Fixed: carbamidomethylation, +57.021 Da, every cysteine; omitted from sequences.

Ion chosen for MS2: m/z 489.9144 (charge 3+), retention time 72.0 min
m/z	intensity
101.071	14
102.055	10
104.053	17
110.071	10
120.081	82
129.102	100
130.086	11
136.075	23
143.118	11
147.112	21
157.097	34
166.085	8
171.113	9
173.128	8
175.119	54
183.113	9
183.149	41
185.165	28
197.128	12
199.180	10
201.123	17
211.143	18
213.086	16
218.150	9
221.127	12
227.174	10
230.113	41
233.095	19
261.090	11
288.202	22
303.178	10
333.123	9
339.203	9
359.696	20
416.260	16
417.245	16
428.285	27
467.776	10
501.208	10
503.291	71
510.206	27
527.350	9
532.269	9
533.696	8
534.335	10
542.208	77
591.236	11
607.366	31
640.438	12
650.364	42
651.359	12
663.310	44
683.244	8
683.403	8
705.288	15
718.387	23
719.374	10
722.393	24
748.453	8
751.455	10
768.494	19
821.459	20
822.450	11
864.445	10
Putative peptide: VM(+15.99)GQSADLFSLQR (firm, 99%)
Modifications: oxidation on M2
Chemical formula: C62H102N18O21S
Monoisotopic mass: 1466.7188 Da
Precursor mass error: +1.8 ppm
Matched intensity: 26%
Cleavages seen: 6 of 12
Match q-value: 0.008
Observed mass: 1466.721 Da
Interpreted peaks: {"101.07": "Imm-Q", "104.05": "Imm-M", "120.08": "Imm-F", "175.12": "y1", "183.11": "b2-CH4SO", "303.18": "y2", "333.12": "M(+15.99)GQ internal", "416.26": "y3", "501.21": "b5-H2O", "503.29": "y4", "650.36": "y5", "705.29": "b7"}

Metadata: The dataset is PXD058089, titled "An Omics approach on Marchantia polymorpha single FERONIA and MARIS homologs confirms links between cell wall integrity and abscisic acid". Organism: Marchantia polymorpha. Recorded for this sample: run type: fraction series; material: thallus with rhizoids; pooled conditions: Tak-1, Tak-2, Mpfer-1, Mpmri-1; extract: strong cation exchange fractionation; fraction: SCX fraction 7. Protein digestion was performed with trypsin. Mass spectrometer: Q Exactive Plus. Fragmentation method: HCD.